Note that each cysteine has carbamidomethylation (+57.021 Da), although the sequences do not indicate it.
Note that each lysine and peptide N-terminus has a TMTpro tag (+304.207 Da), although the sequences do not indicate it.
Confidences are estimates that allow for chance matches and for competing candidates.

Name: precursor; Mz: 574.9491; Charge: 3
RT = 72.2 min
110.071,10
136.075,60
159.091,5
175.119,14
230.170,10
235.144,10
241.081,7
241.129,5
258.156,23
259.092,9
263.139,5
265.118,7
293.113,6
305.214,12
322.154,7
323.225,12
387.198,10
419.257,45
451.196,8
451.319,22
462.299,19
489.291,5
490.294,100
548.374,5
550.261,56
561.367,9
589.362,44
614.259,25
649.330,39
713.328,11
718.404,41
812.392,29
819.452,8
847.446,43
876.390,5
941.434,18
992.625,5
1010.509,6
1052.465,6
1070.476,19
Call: NAVEEYVYEM[Oxidation]R
Match probability: 99%
PTMs: oxidation on M10
Chemical formula: C69[13C]7H116N16[15N]2O25S
Calculated mass: 1721.8255 Da
Precursor mass error: -0.0 ppm
Matched intensity: 89%
Cleavages seen: 10 of 10
Protein's organism: Mus musculus
Residues the ladder does not order: none
Peak identities: b2+ at 490.294; imm. Y at 136.075; y4-CH4SO+ at 550.261; b1+ at 419.257; b3+ at 589.362; b5+ at 847.446; b4+ at 718.404; y5-CH4SO+ at 649.330; y6-CH4SO+ at 812.392; y4+ at 614.259; y2-CH4SO+ at 258.156; y8-CH4SO+ at 1070.476; a2+ at 462.299; y7-CH4SO+ at 941.434; y1+ at 175.119; tag ion at 305.214; y5+ at 713.328; y3-CH4SO+ at 387.198; internal YV-CO at 235.144; internal EE at 259.092; a3+ at 561.367; y3+ at 451.196; a5+ at 819.452; internal EE-H2O at 241.081; internal EY-CO at 265.118; y2+ at 322.154; internal EY at 293.113; b6+ at 1010.509; y6+ at 876.390; internal YV at 263.139

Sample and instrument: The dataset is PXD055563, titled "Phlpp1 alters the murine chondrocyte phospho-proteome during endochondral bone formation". Sampled organism(s): Mus musculus. The sample: material: chondrocytes; extract: total protein (unenriched); fraction: 01. Proteolysis was carried out with trypsin. Data were collected on Orbitrap Fusion Lumos.